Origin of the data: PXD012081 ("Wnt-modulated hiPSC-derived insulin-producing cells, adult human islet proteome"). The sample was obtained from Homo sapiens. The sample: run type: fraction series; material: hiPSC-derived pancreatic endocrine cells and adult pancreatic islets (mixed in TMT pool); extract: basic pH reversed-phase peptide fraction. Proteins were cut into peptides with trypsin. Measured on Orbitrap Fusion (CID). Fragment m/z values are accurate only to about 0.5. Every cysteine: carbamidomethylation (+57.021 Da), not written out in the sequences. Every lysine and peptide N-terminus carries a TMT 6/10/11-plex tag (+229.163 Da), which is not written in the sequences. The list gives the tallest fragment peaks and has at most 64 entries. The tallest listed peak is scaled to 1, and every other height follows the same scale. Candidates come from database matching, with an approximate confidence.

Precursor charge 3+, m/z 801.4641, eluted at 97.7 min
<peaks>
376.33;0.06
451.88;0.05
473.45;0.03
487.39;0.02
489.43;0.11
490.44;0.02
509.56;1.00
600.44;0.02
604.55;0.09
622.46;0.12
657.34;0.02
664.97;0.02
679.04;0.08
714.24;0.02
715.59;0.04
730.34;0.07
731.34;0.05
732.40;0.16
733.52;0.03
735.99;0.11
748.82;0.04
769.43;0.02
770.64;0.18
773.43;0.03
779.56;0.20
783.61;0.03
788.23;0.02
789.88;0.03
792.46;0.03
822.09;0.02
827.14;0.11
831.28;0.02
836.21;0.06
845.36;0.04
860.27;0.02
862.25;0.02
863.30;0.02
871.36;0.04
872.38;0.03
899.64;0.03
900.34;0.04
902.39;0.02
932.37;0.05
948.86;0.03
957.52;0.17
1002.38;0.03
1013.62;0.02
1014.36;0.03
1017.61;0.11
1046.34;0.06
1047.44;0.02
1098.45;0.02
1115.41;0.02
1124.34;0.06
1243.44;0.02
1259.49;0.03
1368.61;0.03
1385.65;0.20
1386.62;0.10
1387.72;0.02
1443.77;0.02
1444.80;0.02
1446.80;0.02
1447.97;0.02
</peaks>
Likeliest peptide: SKVEDPEINSIQDIK
Probability correct: 0.99
PTMs: only the fixed ones; Calculated monoisotopic mass: 2401.3673 Da; Mass error: +1.3 ppm; Intensity explained: 74%; Backbone bonds with an ion: 11 of 14; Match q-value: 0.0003; Protein match: Protein RRP5 homolog (PDCD11, Q14690); Location: 1308-1322; Observed mass: 2401.370 Da; Stretches of unproven order: S1-V3, P6-E7
Ions assigned:
m/z 376.33: y1
m/z 451.88: b4++
m/z 489.43: y2
m/z 490.44: y2 M+1
m/z 509.56: b5++
m/z 604.55: y3
m/z 622.46: b7++
m/z 657.34: b2-NH3
m/z 679.04: b8++
m/z 732.40: y4
m/z 733.52: y4 M+1
m/z 735.99: b9++
m/z 770.64: b10-H2O++
m/z 773.43: b3
m/z 779.56: b10++
m/z 827.14: b11-H2O++
m/z 836.21: b11++
m/z 845.36: y5
m/z 932.37: y6
m/z 957.52: b13++
m/z 1014.36: b14++
m/z 1017.61: b5
m/z 1385.65: y10
m/z 1386.62: y10 M+1